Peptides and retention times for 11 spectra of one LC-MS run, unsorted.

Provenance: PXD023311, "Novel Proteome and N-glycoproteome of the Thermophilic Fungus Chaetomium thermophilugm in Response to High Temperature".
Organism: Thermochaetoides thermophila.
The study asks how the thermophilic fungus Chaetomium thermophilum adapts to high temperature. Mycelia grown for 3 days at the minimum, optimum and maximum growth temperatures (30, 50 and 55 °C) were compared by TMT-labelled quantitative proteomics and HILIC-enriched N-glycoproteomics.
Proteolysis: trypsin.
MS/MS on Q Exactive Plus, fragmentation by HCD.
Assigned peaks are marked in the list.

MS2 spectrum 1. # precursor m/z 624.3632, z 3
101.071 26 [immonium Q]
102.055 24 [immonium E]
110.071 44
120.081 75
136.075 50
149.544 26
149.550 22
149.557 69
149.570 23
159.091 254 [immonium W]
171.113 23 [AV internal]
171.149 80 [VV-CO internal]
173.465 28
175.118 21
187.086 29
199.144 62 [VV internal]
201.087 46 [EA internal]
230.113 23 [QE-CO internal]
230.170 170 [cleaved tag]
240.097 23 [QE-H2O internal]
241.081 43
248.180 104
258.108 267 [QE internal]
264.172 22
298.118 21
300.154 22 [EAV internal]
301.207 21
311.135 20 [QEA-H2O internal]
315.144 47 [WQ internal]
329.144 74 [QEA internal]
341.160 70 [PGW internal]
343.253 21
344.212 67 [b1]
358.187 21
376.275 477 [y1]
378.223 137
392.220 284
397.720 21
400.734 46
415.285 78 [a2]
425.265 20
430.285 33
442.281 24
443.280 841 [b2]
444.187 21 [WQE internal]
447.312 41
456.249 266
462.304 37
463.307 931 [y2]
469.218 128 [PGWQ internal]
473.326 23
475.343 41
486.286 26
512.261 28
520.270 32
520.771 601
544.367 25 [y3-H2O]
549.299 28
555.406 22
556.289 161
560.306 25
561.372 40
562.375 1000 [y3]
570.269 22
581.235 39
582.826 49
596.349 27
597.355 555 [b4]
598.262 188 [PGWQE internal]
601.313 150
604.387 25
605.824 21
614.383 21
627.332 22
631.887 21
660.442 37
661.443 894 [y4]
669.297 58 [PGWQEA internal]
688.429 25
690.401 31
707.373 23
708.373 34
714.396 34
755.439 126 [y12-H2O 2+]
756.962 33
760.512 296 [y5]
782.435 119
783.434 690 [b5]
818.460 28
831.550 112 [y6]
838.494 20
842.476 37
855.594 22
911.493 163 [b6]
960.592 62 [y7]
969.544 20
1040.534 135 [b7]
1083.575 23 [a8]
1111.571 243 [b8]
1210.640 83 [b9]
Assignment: (tmt)-NVPGWQEAVVVSK(tmt)
Estimated confidence: confident, 99%
Elution time: 25.4 minutes

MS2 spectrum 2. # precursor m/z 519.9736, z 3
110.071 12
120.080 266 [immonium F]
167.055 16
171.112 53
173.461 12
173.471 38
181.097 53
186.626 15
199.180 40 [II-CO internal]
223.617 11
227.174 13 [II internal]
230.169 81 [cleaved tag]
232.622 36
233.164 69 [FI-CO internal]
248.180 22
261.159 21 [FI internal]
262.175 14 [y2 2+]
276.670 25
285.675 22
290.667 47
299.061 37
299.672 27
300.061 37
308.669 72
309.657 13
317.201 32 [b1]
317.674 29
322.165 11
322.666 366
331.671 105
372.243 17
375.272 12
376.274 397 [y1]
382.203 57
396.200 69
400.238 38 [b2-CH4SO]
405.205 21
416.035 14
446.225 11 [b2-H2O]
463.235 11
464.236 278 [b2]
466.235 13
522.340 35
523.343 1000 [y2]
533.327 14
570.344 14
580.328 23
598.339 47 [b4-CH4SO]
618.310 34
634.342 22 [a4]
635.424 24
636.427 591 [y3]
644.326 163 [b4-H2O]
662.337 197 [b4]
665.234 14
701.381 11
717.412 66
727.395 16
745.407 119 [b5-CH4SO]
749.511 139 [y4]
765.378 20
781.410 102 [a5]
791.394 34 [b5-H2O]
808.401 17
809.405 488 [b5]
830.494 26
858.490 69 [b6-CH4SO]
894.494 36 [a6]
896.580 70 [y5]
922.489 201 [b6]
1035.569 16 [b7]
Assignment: (tmt)-SM(ox)PTFIIFK(tmt)
Estimated confidence: confident, 99%
Elution time: 30.4 minutes

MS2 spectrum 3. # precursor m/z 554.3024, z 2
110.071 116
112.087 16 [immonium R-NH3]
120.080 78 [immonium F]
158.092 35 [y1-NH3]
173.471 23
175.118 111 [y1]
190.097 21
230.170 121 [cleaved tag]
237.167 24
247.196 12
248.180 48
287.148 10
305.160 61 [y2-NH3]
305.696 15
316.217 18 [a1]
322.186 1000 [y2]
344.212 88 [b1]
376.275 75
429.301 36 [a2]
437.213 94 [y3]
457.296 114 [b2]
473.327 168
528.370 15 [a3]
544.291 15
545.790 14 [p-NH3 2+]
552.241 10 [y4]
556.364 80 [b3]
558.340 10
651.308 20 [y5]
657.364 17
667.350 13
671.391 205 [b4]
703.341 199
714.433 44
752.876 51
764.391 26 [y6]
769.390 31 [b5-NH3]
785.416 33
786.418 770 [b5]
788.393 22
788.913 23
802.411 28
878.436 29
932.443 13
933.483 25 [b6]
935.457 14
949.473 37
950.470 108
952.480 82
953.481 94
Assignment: (tmt)-NLVDDFR
Estimated confidence: confident, 99%
Elution time: 21.8 minutes

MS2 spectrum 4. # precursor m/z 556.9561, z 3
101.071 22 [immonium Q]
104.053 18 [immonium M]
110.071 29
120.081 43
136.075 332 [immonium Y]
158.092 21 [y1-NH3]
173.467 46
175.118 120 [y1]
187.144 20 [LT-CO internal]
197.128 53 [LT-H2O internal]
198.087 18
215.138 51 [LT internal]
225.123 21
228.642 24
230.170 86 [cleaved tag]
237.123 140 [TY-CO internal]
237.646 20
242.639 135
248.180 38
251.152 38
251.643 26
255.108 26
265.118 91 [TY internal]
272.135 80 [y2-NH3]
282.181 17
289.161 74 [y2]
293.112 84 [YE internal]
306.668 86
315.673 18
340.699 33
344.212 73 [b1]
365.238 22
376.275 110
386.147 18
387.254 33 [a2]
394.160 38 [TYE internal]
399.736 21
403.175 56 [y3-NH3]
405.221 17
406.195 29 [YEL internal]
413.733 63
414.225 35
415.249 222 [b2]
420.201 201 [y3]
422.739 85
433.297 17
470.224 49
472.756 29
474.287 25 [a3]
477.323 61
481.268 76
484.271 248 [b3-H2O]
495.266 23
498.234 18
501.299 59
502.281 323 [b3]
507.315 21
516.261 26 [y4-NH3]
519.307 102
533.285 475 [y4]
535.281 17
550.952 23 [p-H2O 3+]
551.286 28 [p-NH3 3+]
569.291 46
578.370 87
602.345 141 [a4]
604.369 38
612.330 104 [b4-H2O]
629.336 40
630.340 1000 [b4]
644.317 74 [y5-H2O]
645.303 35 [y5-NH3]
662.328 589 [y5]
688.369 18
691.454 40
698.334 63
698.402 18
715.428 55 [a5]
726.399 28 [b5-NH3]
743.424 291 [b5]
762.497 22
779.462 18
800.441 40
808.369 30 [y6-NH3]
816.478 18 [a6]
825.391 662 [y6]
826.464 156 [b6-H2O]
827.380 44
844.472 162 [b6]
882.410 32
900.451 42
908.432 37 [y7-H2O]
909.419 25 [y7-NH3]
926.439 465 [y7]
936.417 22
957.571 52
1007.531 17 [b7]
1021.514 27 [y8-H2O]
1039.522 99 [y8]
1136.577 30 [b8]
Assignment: (tmt)-NASQLTYELMNR
Estimated confidence: confident, 99%
Elution time: 25.0 minutes

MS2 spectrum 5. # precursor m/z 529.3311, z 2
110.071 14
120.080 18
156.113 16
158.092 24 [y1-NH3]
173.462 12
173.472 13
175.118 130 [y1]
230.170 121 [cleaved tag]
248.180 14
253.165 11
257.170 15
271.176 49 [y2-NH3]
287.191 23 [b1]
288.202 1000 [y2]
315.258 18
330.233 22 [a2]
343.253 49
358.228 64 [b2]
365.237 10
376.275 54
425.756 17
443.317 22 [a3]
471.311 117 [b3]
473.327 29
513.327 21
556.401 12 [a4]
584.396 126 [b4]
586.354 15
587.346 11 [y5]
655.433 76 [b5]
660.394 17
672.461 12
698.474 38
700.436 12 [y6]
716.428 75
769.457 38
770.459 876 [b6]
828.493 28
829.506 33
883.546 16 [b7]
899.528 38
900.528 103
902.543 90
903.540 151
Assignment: (tmt)-GALLADIR
Estimated confidence: confident, 99%
Elution time: 22.7 minutes

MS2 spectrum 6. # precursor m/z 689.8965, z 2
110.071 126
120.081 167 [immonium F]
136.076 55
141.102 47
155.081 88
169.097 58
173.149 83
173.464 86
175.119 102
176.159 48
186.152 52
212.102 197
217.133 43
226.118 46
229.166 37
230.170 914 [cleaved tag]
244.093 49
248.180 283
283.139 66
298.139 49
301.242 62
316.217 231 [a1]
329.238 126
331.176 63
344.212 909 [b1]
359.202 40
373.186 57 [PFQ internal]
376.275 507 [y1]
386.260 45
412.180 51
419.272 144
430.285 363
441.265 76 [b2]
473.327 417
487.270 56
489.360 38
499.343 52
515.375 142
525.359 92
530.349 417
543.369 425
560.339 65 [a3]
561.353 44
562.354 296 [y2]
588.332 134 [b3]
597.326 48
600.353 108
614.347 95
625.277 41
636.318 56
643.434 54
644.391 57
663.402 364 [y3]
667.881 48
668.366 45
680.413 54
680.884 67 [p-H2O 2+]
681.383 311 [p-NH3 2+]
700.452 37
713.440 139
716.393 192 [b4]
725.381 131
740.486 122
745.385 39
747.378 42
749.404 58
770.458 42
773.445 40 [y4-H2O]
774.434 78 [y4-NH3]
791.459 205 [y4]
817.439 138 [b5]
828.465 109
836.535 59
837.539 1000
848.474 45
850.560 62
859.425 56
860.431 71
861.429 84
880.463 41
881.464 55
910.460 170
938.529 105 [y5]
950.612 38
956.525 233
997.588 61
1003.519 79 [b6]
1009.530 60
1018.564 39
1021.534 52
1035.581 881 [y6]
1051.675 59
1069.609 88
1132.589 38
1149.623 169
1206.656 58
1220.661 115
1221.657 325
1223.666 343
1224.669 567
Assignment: (tmt)-NPFQTWK(tmt)
Estimated confidence: confident, 99%
Looks chimeric with: (tmt)-VTIPPLPGK(tmt), charge 2, m/z 690.45; its peaks: b2 430.285, y3 530.349, b3 543.369, y4 643.434, y5 740.486, y6 837.539, b6 850.560, y8 1051.675
Elution time: 25.6 minutes

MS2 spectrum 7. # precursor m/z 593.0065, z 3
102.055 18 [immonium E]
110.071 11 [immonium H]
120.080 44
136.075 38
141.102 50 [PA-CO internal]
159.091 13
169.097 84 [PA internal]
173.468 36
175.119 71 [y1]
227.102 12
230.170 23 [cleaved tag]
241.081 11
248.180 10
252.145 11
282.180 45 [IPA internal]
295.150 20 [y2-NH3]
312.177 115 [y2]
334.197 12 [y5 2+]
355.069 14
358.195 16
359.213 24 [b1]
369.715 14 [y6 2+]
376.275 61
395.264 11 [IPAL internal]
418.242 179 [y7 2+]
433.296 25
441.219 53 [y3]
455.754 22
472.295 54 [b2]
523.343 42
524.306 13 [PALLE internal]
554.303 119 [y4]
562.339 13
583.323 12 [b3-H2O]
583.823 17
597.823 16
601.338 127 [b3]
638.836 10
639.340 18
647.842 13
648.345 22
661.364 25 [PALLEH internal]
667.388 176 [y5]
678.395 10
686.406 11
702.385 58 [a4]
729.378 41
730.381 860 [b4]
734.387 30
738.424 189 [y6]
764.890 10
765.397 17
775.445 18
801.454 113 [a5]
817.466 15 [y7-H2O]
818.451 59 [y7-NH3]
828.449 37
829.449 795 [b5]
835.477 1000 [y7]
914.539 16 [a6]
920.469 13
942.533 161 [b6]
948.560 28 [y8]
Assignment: (tmt)-ELEEVIPALLEHR
Estimated confidence: confident, 99%
Elution time: 32.4 minutes

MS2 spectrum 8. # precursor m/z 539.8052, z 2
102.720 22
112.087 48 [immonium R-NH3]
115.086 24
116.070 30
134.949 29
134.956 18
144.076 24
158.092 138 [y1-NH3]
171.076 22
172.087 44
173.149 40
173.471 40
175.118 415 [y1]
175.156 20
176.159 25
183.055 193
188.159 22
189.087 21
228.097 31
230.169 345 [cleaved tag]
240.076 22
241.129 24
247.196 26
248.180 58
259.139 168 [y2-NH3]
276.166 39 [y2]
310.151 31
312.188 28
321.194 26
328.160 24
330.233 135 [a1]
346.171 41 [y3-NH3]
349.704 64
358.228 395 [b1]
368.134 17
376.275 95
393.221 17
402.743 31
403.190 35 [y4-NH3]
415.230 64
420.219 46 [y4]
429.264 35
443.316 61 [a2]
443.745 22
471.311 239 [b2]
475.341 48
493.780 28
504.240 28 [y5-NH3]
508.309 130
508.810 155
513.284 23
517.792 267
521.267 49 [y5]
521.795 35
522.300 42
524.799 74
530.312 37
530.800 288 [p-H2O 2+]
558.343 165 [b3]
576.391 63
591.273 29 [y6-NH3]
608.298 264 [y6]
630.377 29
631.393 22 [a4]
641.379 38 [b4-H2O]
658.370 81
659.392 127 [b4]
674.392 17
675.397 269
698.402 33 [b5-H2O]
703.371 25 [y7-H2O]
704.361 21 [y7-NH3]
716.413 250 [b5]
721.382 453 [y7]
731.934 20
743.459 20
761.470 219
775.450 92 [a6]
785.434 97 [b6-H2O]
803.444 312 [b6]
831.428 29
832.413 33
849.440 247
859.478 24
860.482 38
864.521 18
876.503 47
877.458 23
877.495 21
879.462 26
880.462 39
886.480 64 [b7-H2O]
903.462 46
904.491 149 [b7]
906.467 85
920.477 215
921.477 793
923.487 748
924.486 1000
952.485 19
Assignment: (tmt)-QISTGSTR
Estimated confidence: confident, 99%
Elution time: 8.0 minutes

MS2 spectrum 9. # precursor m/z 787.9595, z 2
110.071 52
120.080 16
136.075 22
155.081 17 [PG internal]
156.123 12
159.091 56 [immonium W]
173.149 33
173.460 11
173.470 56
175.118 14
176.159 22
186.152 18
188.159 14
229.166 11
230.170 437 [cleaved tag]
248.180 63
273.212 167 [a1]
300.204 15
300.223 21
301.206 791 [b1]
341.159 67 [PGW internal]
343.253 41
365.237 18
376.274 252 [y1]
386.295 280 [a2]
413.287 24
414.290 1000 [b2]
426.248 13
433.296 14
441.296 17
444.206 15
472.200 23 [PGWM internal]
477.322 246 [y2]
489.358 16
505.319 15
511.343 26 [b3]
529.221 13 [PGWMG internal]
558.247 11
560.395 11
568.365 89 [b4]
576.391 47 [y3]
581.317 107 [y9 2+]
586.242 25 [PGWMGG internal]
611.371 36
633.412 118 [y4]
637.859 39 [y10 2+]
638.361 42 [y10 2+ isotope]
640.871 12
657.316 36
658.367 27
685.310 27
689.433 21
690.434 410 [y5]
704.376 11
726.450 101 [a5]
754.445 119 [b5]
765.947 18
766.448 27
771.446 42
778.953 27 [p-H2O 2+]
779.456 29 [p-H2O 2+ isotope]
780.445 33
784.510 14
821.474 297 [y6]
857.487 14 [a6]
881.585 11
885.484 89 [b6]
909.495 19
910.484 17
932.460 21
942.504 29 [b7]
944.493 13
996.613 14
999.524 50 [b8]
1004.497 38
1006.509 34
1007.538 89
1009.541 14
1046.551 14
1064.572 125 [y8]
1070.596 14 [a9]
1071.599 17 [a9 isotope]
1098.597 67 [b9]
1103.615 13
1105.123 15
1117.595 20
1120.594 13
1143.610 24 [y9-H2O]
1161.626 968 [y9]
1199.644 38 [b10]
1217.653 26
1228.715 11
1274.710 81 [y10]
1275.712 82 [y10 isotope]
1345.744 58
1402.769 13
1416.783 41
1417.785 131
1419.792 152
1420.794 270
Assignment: (tmt)-ALPGWMGGVTK(tmt)
Estimated confidence: confident, 99%
Elution time: 27.8 minutes

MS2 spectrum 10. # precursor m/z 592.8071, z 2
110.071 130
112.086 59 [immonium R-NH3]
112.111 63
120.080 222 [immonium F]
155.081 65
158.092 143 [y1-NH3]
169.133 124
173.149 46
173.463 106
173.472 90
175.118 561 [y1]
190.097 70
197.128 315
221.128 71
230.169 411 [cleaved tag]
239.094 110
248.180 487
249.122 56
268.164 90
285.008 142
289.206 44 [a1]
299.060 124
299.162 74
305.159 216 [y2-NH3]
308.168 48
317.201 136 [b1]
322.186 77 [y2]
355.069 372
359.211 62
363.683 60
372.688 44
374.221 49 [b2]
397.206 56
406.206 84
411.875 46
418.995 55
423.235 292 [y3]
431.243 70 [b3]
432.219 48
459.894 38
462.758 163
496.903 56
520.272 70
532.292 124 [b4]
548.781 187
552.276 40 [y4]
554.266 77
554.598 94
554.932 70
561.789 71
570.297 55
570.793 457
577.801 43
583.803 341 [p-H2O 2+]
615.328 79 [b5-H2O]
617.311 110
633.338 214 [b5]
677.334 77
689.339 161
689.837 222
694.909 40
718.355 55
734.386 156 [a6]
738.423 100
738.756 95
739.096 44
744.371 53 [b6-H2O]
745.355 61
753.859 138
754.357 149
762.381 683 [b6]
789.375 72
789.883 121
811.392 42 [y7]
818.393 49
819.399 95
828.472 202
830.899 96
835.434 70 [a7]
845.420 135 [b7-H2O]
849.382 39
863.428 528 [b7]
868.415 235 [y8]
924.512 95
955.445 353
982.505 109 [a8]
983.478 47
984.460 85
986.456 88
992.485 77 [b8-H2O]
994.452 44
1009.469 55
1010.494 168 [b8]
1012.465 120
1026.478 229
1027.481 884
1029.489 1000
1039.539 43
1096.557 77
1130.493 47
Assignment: (tmt)-SGGTTETFR
Estimated confidence: confident, 99%
Elution time: 10.1 minutes

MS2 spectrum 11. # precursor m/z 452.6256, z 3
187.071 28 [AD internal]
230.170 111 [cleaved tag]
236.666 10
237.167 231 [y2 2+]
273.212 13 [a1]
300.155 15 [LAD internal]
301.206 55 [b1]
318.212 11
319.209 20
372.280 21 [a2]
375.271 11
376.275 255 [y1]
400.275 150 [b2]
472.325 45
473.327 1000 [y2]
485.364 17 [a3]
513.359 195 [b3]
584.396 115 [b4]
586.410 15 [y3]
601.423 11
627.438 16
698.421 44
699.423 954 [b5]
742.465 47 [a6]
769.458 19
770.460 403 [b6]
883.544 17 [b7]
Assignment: (tmt)-AVLADALPK(tmt)
Estimated confidence: confident, 99%
Elution time: 23.6 minutes